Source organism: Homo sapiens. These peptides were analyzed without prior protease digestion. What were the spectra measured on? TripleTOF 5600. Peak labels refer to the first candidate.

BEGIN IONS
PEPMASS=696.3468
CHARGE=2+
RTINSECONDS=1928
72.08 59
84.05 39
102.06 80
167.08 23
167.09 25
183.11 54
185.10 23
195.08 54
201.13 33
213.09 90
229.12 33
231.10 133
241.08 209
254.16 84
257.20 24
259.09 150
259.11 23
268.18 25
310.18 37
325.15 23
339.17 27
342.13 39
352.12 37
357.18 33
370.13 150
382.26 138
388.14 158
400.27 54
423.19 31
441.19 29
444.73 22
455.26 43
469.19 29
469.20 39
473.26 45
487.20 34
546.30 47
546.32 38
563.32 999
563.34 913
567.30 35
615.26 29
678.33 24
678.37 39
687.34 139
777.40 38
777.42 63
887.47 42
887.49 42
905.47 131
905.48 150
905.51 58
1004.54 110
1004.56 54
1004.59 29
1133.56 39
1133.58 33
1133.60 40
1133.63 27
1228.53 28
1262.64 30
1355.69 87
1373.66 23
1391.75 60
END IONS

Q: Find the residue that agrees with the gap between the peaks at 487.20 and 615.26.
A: Difference 128.06, in line with glutamine (Q) (residue mass 128.06).

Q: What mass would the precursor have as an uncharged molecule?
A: 1390.679 Da, obtained as 2 × (m/z − 1.00728).

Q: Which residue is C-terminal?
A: Y (tyrosine).

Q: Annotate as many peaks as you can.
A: {"y2 +KY": 310.18, "y4 +PR": 563.34, "y5 +D": 678.37, "y6 +V": 777.42, "y7 +Q": 905.48, "y8 +V": 1004.56, "y9 +E": 1133.60, "y9++": 567.30, "y10 +E": 1262.64, "b2 +EE": 259.09, "b3 +E": 388.14, "b4 +V": 487.20, "b5 +Q": 615.26, "y4-NH3": 546.30, "y7-H2O": 887.47, "y7-NH3++": 444.73, "b2-H2O": 241.08, "b3-H2O": 370.13, "b4-H2O": 469.19, "a2": 231.10, "precursor-H2O++": 687.34, "internal-DP": 213.09, "internal-EV": 229.12, "internal-PRK": 382.26}

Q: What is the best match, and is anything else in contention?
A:
#1 EEEVQVDPRKY | 99%

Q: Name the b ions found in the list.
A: b2, b3, b4 and b5.

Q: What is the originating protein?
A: Mitogen-activated protein kinase 6 (MAPK6, Q16659), residues 391 to 401.